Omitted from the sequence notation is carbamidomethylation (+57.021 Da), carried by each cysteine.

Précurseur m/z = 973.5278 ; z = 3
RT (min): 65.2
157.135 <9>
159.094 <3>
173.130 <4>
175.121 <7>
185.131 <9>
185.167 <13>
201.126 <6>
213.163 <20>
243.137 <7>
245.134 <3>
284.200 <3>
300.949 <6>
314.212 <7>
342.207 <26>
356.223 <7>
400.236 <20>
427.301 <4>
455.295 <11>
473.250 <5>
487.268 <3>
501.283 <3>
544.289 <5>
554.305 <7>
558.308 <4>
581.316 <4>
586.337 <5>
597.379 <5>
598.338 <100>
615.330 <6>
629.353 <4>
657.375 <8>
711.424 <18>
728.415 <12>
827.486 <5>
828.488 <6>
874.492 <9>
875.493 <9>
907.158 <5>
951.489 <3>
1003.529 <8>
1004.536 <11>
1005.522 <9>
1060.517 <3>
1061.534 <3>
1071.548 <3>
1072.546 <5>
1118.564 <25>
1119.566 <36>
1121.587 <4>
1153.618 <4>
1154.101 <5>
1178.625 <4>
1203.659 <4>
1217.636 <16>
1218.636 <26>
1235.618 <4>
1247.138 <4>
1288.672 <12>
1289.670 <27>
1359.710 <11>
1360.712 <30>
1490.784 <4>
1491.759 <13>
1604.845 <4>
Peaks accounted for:
175.121,y1 +R
951.489,y9
1121.587,y11 +GI
1178.625,y12 +G
1061.534,y20 2+
1359.710,y25 2+
201.126,b2 +TV
314.212,b3 +L
629.353,b11-NH3 2+
173.130,a2
Peptide call: TVLIQELIHNIAEEHGGISVFTGVGER
Estimated confidence: strong, 90%
Next best: none found
Mods: none | Calculated monoisotopic mass: 2917.5298 Da | Precursor error: +10.9 ppm | Bonds covered: 7 of 26 | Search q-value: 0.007 | From protein: ATP synthase subunit beta (atpD, A0AAW9JY46) | Organism: Carnobacterium maltaromaticum | Neutral mass: 2917.562 Da

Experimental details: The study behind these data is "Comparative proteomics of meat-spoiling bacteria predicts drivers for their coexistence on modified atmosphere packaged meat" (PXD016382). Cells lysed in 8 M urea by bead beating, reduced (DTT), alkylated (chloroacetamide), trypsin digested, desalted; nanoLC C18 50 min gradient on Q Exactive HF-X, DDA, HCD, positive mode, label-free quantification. Sample details: material: bacterial cells; medium: meat simulation medium; time: exponential growth phase. Digestion: trypsin. The spectra come from Q Exactive HF-X, and fragmentation was by HCD.